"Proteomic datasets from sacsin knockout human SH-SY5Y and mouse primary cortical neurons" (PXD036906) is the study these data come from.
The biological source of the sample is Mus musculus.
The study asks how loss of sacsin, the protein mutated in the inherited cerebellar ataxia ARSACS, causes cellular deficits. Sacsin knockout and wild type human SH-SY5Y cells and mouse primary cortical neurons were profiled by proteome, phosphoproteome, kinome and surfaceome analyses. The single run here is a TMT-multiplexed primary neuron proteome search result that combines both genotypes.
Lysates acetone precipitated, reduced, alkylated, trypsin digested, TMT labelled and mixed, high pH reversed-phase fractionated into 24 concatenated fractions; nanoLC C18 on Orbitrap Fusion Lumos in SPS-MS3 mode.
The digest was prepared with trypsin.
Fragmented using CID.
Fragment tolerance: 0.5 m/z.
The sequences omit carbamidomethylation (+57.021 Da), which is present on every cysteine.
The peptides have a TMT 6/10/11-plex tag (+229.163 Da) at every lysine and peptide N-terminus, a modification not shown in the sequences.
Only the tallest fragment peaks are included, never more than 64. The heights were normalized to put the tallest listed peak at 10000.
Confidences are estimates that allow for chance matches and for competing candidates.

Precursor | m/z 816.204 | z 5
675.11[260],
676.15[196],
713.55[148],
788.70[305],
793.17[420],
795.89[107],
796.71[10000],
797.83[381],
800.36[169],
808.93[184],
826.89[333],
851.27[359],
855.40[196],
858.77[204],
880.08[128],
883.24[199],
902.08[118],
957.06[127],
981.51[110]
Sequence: ESDDKPEIEDVGS[+79.9663]DEEEEEKKDGDK, 75%; or ES[+79.9663]DDKPEIEDVGSDEEEEEKKDGDK, 15%
Positional isomers that this scan does not fully resolve.
Protein's organism: Mus musculus
Peak identities, assuming the first: 796.71 [p-H3PO4^5], 826.89 [y16-H3PO4^3]